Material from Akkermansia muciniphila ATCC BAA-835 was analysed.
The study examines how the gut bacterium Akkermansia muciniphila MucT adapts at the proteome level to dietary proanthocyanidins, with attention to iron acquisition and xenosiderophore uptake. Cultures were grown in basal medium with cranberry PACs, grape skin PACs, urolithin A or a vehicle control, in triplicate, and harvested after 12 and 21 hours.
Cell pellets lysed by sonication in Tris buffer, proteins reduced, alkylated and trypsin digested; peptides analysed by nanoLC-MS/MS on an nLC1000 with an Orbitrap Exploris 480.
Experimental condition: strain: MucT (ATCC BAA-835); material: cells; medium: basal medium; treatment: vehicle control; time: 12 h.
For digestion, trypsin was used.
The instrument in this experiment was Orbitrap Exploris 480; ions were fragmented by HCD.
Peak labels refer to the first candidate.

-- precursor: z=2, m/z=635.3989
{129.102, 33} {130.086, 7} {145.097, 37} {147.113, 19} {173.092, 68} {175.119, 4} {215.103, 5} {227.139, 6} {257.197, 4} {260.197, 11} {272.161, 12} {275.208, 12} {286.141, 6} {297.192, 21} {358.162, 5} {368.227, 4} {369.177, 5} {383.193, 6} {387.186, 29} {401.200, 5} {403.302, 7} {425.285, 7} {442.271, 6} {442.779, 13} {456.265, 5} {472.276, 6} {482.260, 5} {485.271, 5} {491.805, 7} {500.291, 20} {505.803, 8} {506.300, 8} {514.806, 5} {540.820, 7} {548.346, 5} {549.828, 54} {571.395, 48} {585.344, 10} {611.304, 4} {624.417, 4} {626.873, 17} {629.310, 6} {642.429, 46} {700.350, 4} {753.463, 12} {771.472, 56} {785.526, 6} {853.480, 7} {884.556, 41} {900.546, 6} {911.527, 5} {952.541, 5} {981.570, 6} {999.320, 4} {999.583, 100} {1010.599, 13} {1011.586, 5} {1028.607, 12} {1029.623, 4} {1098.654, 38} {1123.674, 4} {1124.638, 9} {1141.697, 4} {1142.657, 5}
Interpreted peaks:
129.102  y1-H2O
147.113  y1
626.873  p-NH3^2+
1010.599  b9
1028.607  y9
260.197  y2
506.300  y9-NH3^2+
505.803  b9^2+
130.086  y1-NH3
900.546  y8
785.526  y7
442.271  y8-NH3^2+
514.806  y9^2+
456.265  b8^2+
485.271  b4
1011.586  y9-NH3
911.527  b8
1123.674  b10
1141.697  y10
Peptide: KIQDKQAVVLK
Conf.: 99%
Other possibilities: none
Elemental formula: C57H104N16O16; Monoisotopic mass: 1268.7816 Da; Precursor error: +1.3 ppm; Cleavages seen: 7 of 10; Protein: Uncharacterized protein (Amuc_0126, B2ULS6); Organism: Akkermansia muciniphila; Stretches of unproven order: K5-V8
Probable second peptide in the scan: TAVDLEAPAKKK (2+), giving b2 173.092, b3 272.161, y2 275.208, b4 387.186, y3 403.302, y5 571.395, b6 629.310, y6 642.429, b7 700.350, y7 771.472, y8 884.556, y9 999.583, y10 1098.654